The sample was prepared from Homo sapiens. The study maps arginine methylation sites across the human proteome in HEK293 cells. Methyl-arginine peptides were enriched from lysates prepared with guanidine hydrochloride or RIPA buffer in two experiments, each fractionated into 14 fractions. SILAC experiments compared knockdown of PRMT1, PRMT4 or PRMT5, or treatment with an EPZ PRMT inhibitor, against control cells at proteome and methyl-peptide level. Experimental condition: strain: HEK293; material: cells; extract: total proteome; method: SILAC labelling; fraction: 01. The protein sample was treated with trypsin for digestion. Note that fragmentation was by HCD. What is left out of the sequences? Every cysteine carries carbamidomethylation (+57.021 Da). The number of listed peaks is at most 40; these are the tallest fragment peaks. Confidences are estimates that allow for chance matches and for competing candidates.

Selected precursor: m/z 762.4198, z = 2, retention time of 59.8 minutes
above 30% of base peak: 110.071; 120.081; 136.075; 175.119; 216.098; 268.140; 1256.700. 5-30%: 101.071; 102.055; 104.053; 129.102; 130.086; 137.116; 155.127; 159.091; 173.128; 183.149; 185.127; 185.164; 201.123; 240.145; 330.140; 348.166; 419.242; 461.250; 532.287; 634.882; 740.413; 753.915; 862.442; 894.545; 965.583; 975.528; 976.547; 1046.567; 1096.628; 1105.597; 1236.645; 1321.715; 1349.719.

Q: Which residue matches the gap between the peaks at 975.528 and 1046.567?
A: Gap: 71.039 | Match: alanine (A) | Residue mass: 71.037

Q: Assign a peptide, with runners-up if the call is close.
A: (pyro)-QRPLALNTVEMLR
How sure: almost certain
Also possible: -

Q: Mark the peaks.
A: 101.071 = immonium Q; 102.055 = immonium E; 104.053 = immonium M; 173.128 = internal TV-28; 175.119 = y1; 185.127 = internal LA; 201.123 = internal TV; 216.098 = internal NT; 240.145 = a2; 268.140 = b2; 348.166 = b3-17; 419.242 = y3; 461.250 = b4-17; 532.287 = b5-17; 862.442 = y7; 975.528 = y8; 976.547 = b9; 1046.567 = y9; 1105.597 = b10; 1236.645 = b11; 1256.700 = y11; 1349.719 = b12

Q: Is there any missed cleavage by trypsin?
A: Zero missed sites.

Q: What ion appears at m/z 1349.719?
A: m/z: 1349.719 | Ion: b12 | Description: the first 12 residues (QRPLALNTVEML), charge 1+

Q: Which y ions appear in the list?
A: y1, y3, y7, y8, y9 and y11.